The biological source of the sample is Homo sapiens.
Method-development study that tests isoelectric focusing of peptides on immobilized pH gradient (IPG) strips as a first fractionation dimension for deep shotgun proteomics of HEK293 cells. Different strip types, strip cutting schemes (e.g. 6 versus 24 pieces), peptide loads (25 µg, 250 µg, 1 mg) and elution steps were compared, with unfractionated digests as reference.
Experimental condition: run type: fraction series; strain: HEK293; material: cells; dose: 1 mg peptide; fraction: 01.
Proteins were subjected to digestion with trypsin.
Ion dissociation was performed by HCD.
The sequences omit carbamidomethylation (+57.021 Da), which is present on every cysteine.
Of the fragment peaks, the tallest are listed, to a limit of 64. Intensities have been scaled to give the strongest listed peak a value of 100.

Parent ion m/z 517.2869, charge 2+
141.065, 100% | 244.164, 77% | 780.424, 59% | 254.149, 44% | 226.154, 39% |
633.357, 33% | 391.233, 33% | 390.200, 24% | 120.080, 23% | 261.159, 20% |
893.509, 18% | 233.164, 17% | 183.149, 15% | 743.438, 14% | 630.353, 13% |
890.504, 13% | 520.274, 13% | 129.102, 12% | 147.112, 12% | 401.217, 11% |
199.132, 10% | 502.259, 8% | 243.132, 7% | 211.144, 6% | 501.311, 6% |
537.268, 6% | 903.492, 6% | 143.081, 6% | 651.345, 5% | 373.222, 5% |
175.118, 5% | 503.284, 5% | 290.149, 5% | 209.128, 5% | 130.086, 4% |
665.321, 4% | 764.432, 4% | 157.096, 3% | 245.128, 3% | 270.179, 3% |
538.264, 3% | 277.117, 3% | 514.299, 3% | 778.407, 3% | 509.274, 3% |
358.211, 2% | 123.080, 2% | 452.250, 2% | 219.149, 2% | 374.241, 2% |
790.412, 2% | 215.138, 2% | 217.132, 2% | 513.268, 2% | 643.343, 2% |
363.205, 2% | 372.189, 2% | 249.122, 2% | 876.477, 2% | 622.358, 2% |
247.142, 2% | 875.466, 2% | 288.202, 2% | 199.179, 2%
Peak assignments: imm. F 120.080, y_1-H2O 129.102, y_1-NH3 130.086, b_1 141.065, y_1 147.112, internal LE-CO 215.138, internal FP-CO 217.132, a_2 226.154, internal LF-CO 233.164, internal LE 243.132, y_2 244.164, internal FP 245.128, internal EF-CO 249.122, b_2 254.149, internal LF 261.159, internal EF 277.117, internal FLE-H2O 372.189, a_3 373.222, internal LFL 374.241, internal FLE 390.200, y_3 391.233, b_3 401.217, y_4-H2O 502.259, internal LFLE 503.284, b_4 514.299, y_4 520.274, internal FLEF 537.268, y_5 633.357, b_5 643.343, y_6 780.424, b_6 790.412, y_7-NH3 876.477, y_7 893.509
Best match: [Carbamyl]-PLFLEFPK
Probability: 0.99
Formula: C52H76N10O12
Calculated mass: 1032.5644 Da
Explained intensity: 80%
Cleavages seen: 7 of 7
From protein: Lysosomal alpha-glucosidase (GAA, P10253)
Position in protein: 726-733
Precursor neutral mass: 1032.559 Da
Stretches of unproven order: none